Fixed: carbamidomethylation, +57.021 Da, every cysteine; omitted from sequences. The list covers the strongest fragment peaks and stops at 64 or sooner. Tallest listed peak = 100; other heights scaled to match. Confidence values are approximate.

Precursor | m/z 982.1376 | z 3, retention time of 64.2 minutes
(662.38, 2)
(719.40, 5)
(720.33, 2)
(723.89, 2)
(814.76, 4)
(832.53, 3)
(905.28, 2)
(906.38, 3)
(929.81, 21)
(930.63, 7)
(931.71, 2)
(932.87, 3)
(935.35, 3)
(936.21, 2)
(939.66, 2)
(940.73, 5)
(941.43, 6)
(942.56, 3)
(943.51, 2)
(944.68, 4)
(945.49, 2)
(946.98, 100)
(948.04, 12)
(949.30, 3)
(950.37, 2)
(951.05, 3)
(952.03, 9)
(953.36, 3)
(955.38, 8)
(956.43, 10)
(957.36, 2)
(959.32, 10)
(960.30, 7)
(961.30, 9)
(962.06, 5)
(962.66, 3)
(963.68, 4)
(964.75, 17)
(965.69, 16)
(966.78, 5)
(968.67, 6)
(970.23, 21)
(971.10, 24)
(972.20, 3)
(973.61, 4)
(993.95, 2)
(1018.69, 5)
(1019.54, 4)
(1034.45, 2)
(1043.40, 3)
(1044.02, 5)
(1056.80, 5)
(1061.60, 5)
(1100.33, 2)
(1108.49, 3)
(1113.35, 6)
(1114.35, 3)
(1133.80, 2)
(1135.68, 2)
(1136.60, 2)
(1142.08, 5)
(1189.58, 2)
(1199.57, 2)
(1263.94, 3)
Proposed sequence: no peptide assigned

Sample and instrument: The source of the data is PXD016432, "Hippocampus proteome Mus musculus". Sampled organism(s): Mus musculus. Cleaved with trypsin. Mass spectrometer Orbitrap Fusion ETD, fragmentation CID. Fragment m/z values are accurate only to about 0.5.